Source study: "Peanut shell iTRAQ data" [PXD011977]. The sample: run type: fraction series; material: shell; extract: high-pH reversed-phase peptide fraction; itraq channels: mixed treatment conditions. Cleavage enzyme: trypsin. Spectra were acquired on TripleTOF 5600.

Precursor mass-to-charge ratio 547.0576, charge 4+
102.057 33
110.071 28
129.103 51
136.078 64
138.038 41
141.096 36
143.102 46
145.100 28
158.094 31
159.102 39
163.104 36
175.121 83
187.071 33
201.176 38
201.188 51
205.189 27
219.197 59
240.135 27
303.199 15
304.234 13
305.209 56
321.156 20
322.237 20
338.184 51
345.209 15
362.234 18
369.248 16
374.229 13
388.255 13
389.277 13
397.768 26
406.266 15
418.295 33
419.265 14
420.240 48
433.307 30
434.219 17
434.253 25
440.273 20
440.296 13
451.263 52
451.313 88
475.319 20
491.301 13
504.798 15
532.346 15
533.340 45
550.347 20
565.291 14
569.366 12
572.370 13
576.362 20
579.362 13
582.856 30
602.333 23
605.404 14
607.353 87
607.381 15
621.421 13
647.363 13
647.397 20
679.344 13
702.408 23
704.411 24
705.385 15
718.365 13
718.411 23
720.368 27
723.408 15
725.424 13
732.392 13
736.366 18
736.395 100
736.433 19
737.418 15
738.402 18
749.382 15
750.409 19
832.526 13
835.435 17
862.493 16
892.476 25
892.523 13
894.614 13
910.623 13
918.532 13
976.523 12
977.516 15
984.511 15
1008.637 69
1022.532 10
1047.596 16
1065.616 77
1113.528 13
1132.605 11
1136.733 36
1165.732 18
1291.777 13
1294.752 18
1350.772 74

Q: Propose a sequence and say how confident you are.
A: [iTRAQ8plex]-K[iTRAQ8plex]GVDGVEGVEGVLYR
ID confidence: confident, 99%

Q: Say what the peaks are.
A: y6 at 736.395; y5 at 607.353; y1 at 175.121; b5 at 1065.616; b8 at 1350.772; b4 at 1008.637; imm Y at 136.078; tag ion at 305.209; y3 at 451.263; y2 at 338.184; b5++ at 533.340; imm E at 102.057; y1-NH3 at 158.094; b6++ at 582.856; b2++ at 397.768; y3-NH3 at 434.253; y8 at 892.476; y6-H2O at 718.411; b7++ at 647.397; y4 at 550.347; y2-NH3 at 321.156; y7 at 835.435; b1++ at 369.248; b5-H2O at 1047.596; b4++ at 504.798; b9++ at 725.424